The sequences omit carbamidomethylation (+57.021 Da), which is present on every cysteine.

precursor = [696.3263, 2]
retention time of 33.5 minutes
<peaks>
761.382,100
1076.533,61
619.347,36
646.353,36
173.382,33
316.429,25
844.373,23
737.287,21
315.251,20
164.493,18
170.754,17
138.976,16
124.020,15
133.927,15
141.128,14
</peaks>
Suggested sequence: EWDSLDSAELAR [0.90]
Chemical formula: C59H90N16O23
Precursor mass error: +1.1 ppm
Share of listed intensity explained: 44%
Backbone bonds with an ion: 3 of 11
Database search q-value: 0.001
Taxon: Ferrimicrobium acidiphilum
Order not shown by the fragments: E1-W2, D3-L5, S7-R12
Marked peaks: {"y6": 646.353, "y7": 761.382, "y10": 1076.533}

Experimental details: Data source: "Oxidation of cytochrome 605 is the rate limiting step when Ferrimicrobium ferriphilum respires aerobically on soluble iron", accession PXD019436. Source species: Ferrimicrobium acidiphilum DSM 19497. Sample details: strain: DSM 19497; material: cells. The proteins had been digested by trypsin. Instrument = Orbitrap Fusion; fragmentation = HCD.